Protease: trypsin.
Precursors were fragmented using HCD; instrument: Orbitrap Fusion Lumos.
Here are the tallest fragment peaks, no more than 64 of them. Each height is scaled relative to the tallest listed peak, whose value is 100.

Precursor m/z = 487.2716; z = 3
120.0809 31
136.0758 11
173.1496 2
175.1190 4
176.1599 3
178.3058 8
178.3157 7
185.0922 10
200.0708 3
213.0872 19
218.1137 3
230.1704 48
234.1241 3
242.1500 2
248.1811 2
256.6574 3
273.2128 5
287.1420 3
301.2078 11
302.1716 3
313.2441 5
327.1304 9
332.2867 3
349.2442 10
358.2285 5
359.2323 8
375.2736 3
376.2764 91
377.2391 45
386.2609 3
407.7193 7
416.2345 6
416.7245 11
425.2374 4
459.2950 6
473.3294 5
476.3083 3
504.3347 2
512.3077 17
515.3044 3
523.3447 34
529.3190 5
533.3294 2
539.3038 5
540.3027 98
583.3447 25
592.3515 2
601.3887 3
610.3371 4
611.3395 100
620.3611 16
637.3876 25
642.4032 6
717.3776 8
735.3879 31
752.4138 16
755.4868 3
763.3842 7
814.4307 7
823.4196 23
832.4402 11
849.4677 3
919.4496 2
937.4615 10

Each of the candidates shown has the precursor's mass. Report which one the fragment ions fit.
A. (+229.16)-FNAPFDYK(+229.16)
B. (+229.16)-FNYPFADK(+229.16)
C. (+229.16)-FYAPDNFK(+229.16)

C, peptide (+229.16)-FYAPDNFK(+229.16).

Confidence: 99%
Annotation:
120.0809 → imm(F)
136.0758 → imm(Y)
185.0922 → internal PD-28
213.0872 → internal PD
230.1704 → whole tag
327.1304 → internal PDN
349.2442 → a1
376.2764 → y1
377.2391 → b1
416.2345 → y5-18^2+
416.7245 → y5-17^2+
425.2374 → y5^2+
512.3077 → a2
523.3447 → y2
540.3027 → b2
583.3447 → a3
611.3395 → b3
620.3611 → y3-17
637.3876 → y3
735.3879 → y4-17
752.4138 → y4
823.4196 → b5
832.4402 → y5-17
849.4677 → y5
919.4496 → b6-18
937.4615 → b6